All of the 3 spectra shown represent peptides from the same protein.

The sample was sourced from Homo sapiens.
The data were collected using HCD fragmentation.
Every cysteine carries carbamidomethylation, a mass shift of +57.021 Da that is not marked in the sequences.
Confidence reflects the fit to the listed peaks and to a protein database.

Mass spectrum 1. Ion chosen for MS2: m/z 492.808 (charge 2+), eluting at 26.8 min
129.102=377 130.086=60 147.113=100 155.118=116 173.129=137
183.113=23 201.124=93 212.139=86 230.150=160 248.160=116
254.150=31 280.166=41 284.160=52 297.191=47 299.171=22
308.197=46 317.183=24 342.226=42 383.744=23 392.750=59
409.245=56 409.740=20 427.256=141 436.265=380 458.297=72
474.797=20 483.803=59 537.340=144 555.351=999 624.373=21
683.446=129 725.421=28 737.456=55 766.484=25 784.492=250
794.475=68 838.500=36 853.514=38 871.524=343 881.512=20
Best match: ISTKPPLTK
Probability correct: 99%
Interpreted peaks: 555.351 is y5, 436.265 is y8++, 129.102 is y1-H2O, 871.524 is y8, 784.492 is y7, 230.150 is y2-H2O, 537.340 is y5-H2O, 427.256 is y8-H2O++, 173.129 is a2, 683.446 is y6, 248.160 is y2, 147.113 is y1, 201.124 is b2, 458.297 is y4, 130.086 is y1-NH3, 483.803 is parent-H2O++, 392.750 is y7++, 409.245 is int(PPLT), 737.456 is b7, 284.160 is b3-H2O, 308.197 is int(PPL), 342.226 is y6++, 853.514 is y8-H2O, 838.500 is b8, 766.484 is y7-H2O, 317.183 is int(STK), 383.744 is y7-H2O++, 183.113 is b2-H2O, 299.171 is int(STK-H2O), 624.373 is b6

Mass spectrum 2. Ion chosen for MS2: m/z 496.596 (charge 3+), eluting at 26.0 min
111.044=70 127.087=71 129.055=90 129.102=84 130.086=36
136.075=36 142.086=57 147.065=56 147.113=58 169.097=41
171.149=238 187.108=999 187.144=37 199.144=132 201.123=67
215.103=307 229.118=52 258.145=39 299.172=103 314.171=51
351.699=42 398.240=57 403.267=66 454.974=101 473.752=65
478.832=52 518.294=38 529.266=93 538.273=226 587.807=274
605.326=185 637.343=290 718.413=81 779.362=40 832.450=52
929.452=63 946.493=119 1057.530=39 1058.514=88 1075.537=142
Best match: DVVVENNLSDKQK
Probability correct: 99%
Interpreted peaks: 187.108 is a2, 215.103 is b2, 637.343 is y11++, 587.807 is y10++, 171.149 is int(VV-CO), 538.273 is y9++, 605.326 is y5, 1075.537 is y9, 199.144 is int(VV), 946.493 is y8, 529.266 is y9-H2O++, 1058.514 is y9-NH3, 129.102 is y1-H2O, 718.413 is y6, 201.123 is int(LS), 403.267 is y3, 473.752 is y8++, 147.113 is y1, 229.118 is int(VE), 832.450 is y7, 314.171 is b3, 258.145 is y2-NH3, 1057.530 is y9-H2O, 518.294 is y4, 130.086 is y1-NH3

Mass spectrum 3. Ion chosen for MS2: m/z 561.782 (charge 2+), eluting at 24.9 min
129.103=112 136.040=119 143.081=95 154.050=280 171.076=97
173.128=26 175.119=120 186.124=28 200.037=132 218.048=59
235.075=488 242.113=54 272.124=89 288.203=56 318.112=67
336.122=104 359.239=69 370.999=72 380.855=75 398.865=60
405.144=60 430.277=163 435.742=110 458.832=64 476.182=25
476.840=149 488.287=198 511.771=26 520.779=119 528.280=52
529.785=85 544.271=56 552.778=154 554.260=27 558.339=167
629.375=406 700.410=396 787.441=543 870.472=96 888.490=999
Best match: SM[Oxidation]TSAAQAALR
Probability correct: 99%
Interpreted peaks: 888.490 is y9, 787.441 is y8, 235.075 is b2, 629.375 is y6, 700.410 is y7, 558.339 is y5, 430.277 is y4, 552.778 is parent-H2O++, 175.119 is y1, 435.742 is y9-H2O++, 336.122 is b3, 171.076 is b2-CH4SO, 870.472 is y9-H2O, 143.081 is int(AA), 272.124 is b3-CH4SO, 529.785 is parent-CH4SO++, 359.239 is y3, 318.112 is b3-H2O, 405.144 is b4-H2O, 288.203 is y2, 476.182 is b5-H2O

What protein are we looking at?
Replication factor C subunit 4 (RFC4, P35249).

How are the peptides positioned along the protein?
ISTKPPLTK (10-18), SMTSAAQAALR (154-164), DVVVENNLSDKQK (312-324).

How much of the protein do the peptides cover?
The covered part amounts to 33 of 363 residues (9%).